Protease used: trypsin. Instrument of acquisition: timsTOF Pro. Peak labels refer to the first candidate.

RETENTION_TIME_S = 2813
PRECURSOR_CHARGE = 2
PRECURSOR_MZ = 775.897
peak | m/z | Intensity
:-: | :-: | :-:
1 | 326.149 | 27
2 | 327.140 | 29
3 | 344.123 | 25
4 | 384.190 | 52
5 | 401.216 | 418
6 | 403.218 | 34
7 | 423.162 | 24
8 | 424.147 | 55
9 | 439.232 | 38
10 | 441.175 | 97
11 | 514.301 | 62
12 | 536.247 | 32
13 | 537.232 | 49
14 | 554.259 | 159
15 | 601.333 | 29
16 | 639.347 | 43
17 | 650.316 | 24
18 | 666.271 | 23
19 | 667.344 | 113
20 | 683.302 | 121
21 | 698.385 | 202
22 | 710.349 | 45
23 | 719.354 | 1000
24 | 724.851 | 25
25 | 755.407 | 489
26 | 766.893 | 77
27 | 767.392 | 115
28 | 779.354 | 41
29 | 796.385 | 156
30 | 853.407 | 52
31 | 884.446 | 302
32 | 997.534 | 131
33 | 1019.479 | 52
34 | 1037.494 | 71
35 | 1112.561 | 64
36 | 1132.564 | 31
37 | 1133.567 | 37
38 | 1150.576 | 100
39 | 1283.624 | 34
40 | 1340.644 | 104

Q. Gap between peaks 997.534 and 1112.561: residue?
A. That is a gap of 115.027, so it matches aspartate (D) (residue mass 115.027).

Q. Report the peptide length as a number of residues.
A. The peptide is 15 residues long.

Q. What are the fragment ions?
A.
719.35  y14²⁺
755.41  y7
401.22  y3
884.45  y8
698.39  y6
554.26  b6
796.39  b8
997.53  y9
767.39  precursor-H2O²⁺+i
667.34  b7
1340.64  y13
1150.58  b12
441.18  int. PGGND
766.89  precursor-H2O²⁺
1037.49  b11
1112.56  y10
514.30  y4
384.19  y3-NH3
1019.48  b11-H2O
853.41  b9
537.23  b6-NH3
710.35  y14-H2O²⁺
639.35  a7
779.35  b8-NH3
439.23  b5
1133.57  b12-H2O+i
1283.62  y12
536.25  b6-H2O
1132.56  b12-H2O
601.33  y5
326.15  int. PGGN
344.12  int. GGND
650.32  b7-NH3

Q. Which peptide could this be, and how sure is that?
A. LPGGNDLEGPSIPER
Confidence: almost certain
Next best: none

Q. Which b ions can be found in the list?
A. b5, b6, b7, b8, b9, b11 and b12.

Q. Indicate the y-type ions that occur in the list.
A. y3, y4, y5, y6, y7, y8, y9, y10, y12, y13 and y14.